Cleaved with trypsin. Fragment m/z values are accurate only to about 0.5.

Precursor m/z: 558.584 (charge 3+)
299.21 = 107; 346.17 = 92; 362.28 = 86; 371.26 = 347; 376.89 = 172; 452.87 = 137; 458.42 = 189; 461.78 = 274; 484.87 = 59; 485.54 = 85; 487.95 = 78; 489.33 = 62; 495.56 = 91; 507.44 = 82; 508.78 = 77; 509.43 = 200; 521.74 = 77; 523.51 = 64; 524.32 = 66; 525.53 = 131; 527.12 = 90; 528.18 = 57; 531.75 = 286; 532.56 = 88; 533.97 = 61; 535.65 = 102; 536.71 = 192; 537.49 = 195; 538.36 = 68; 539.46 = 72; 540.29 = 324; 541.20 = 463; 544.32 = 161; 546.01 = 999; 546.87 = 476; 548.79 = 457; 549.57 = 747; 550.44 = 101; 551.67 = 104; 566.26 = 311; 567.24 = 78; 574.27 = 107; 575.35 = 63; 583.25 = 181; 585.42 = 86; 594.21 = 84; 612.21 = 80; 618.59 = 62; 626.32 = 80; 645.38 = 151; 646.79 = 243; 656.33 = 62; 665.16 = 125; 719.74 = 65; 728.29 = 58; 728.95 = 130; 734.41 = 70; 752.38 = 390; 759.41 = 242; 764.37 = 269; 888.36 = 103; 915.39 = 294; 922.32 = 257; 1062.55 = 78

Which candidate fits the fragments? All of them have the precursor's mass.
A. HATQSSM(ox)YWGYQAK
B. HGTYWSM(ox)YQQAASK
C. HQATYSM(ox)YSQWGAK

Answer: A

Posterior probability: 99%
Interpreted peaks: 752.38: y6, 371.26: b7-H2O++, 566.26: y5, 915.39: y7, 531.75: y8++, 461.78: b8++, 764.37: b13++, 922.32: b8, 759.41: b7, 458.42: y7++, 583.25: b10++, 376.89: y6++, 452.87: b8-H2O++, 728.95: b12++, 574.27: b10-H2O++, 346.17: y3, 594.21: b6-H2O, 612.21: b6, 1062.55: y8, 567.24: y5 isotope, 734.41: y6-H2O, 719.74: b12-H2O++